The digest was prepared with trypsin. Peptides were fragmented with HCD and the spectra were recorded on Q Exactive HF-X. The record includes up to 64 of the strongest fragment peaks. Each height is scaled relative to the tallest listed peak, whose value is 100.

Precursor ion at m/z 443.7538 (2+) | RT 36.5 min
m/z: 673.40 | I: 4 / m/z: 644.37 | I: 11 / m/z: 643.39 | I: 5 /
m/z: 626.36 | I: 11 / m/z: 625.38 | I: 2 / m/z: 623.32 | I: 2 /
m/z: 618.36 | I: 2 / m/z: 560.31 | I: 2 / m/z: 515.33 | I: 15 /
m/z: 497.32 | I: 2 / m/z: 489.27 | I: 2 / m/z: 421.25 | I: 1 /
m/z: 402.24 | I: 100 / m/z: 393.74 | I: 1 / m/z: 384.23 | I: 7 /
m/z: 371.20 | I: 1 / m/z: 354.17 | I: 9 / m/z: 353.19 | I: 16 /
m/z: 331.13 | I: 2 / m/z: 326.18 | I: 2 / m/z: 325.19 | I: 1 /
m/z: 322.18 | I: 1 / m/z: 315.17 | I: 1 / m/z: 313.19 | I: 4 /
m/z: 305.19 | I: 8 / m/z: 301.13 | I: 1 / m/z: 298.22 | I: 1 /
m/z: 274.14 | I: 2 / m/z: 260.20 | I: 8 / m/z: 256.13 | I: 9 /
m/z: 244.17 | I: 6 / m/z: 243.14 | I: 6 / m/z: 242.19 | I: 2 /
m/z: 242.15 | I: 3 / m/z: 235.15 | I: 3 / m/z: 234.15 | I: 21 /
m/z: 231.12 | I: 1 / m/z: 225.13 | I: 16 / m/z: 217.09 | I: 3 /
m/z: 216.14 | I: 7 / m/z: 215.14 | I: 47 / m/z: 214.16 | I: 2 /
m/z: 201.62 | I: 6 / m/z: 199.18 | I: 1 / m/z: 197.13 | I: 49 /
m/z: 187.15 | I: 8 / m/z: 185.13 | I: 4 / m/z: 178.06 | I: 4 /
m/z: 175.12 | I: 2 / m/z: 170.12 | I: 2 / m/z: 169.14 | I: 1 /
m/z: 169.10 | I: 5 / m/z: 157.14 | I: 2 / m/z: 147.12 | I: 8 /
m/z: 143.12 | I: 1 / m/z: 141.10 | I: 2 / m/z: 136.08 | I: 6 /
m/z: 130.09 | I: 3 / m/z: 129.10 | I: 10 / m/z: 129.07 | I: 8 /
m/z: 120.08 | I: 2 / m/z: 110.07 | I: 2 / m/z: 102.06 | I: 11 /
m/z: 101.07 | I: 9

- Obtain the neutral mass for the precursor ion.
  885.493 Da, where the mass equals 2 times (m/z − 1.00728).

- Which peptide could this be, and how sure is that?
  EIEIPASK (almost certain)

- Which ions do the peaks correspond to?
  a1 102.06; y1-18 129.10; y1-17 130.09; internal PA-28 141.10; y1 147.12; internal PA 169.10; y4^2 201.62; a2 215.14; y2-18 216.14; b2-18 225.13; y2 234.15; b2 243.14; internal PAS 256.13; y3 305.19; b3-18 354.17; y4-18 384.23; y4 402.24; y5 515.33; y6-18 626.36; y6 644.37

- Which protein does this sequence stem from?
  DNA-binding protein HU (KII88_07705, A0AB35G0M5, Leuconostoc gelidum), residues 69 to 76.